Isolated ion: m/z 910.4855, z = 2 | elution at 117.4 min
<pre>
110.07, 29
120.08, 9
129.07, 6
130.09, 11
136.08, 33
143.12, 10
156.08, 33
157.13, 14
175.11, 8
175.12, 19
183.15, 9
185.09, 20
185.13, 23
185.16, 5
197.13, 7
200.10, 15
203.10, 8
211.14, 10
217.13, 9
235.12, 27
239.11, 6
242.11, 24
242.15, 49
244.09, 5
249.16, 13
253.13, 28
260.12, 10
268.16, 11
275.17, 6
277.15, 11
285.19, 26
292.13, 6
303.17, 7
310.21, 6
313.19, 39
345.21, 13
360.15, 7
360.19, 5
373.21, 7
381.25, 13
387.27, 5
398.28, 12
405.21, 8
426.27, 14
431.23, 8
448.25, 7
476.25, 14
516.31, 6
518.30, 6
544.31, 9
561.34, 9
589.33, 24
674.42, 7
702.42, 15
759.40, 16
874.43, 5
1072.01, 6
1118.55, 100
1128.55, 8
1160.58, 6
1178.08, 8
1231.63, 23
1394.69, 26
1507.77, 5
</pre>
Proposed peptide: LAGAIYLPFDNEEVLR (99%)
Elemental formula: C84H130N20O25
Calculated mass: 1818.9516 Da
Error: +2.7 ppm
Share of listed intensity explained: 60%
Backbone bonds with an ion: 11 of 15
Measured neutral mass: 1818.956 Da
Order taken from the database: L1-A2, P8-F9, N11-E12, V14-L15
Ions assigned:
<pre>
110.07, 29 = none
120.08, 9 = immonium F
129.07, 6 = internal AG
130.09, 11 = none
136.08, 33 = immonium Y
143.12, 10 = none
156.08, 33 = none
157.13, 14 = a2
175.11, 8 = none
175.12, 19 = y1
183.15, 9 = internal LP-CO
185.09, 20 = none
185.13, 23 = b2
185.16, 5 = none
197.13, 7 = none
200.10, 15 = internal AGA
203.10, 8 = none
211.14, 10 = internal LP
217.13, 9 = none
235.12, 27 = none
239.11, 6 = none
242.11, 24 = none
242.15, 49 = b3
244.09, 5 = internal NE
249.16, 13 = internal IY-CO
253.13, 28 = none
260.12, 10 = none
268.16, 11 = none
275.17, 6 = none
277.15, 11 = internal IY
285.19, 26 = a4
292.13, 6 = none
303.17, 7 = none
310.21, 6 = none
313.19, 39 = b4
345.21, 13 = none
360.15, 7 = internal PFD
360.19, 5 = none
373.21, 7 = none
381.25, 13 = none
387.27, 5 = y3
398.28, 12 = a5
405.21, 8 = internal GAIY
426.27, 14 = b5
431.23, 8 = none
448.25, 7 = none
476.25, 14 = none
516.31, 6 = y4
518.30, 6 = none
544.31, 9 = none
561.34, 9 = a6
589.33, 24 = b6
674.42, 7 = a7
702.42, 15 = b7
759.40, 16 = y6
874.43, 5 = y7
1072.01, 6 = none
1118.55, 100 = y9
1128.55, 8 = none
1160.58, 6 = none
1178.08, 8 = none
1231.63, 23 = y10
1394.69, 26 = y11
1507.77, 5 = y12
</pre>

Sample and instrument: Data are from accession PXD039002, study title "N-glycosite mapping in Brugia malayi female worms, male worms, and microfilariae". The sample was taken from Brugia malayi. Sample conditions: material: microfilariae; time: microfilariae; treatment: PNGase F deglycosylation in 18O water; extract: total tryptic peptides (no enrichment). Digestion enzyme: trypsin. Mass spectrometer Q Exactive, fragmentation HCD.